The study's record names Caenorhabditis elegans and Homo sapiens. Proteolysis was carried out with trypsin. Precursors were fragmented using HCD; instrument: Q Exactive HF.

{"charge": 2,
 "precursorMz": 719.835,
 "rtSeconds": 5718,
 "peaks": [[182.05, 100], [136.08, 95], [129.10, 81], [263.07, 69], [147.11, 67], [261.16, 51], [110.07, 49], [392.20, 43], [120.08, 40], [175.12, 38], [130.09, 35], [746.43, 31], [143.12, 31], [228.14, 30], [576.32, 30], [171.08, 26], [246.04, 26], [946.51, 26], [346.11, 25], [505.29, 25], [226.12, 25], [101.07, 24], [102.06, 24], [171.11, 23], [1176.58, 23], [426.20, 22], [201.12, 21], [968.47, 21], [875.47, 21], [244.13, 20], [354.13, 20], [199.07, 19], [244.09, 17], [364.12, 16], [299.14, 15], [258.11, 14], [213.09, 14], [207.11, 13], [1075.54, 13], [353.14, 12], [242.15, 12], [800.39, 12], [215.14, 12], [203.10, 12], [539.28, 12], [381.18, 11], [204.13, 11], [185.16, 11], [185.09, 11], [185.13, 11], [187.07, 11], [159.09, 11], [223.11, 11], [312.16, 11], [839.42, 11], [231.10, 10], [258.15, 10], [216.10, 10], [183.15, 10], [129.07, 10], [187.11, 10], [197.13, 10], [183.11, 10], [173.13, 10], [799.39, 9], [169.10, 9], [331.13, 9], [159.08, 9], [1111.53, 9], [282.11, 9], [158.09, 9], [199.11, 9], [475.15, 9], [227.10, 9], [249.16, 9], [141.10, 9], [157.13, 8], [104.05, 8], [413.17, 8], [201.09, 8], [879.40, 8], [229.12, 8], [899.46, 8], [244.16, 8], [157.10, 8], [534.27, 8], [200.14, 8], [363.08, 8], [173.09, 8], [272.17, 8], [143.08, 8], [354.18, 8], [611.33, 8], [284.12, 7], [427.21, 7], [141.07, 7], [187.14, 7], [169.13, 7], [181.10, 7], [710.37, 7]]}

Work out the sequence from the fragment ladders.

A precursor at m/z 719.835 with charge 2+ means a neutral mass of 1437.655 Da.

In the y series, reading runs from the C-terminus and begins at water plus a proton (19.018):
y1 147.11: +128.09 = K
y2 261.16: +114.05 = N
y3 392.20: +131.04 = M
y4 505.29: +113.09 = L/I
y5 576.32: +71.03 = A
y7 746.43: +170.11 = tentatively A + V, or G + L/I, order unknown
y8 875.47: +129.04 = E
y9 946.51: +71.04 = A
y10 1075.54: +129.03 = E
The last y ion falls 363.12 short of MH+, which corresponds to unidentified residues

b series from the N-terminal end, starting value H+ (1.007):
b2 263.07: +262.06 = tentatively D + M(+15.99), or M + M, order unknown
b3 364.12: +101.05 = T

That gives [262.06]TEAE[170.11]ALMNK; these steps do not settle the rest. I and L are not distinguished.

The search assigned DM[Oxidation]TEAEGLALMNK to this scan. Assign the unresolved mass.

DM[Oxidation] accounts for the 262.06 gap (calc. 262.062).
GL accounts for the 170.11 gap (calc. 170.106).
Calculated mass 1437.648 Da; observed 1437.655 Da.

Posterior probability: 0.99
Fragment ions:
102.06 imm. E
104.05 imm. M
129.10 y1-H2O
130.09 y1-NH3
147.11 y1
199.07 b2-CH4SO
242.15 internal-GLA
244.13 y2-NH3
258.11 internal-AEG
261.16 y2
263.07 b2
346.11 b3-H2O
364.12 b3
392.20 y3
475.15 b4-H2O
505.29 y4
576.32 y5
746.43 y7
875.47 y8
946.51 y9
1075.54 y10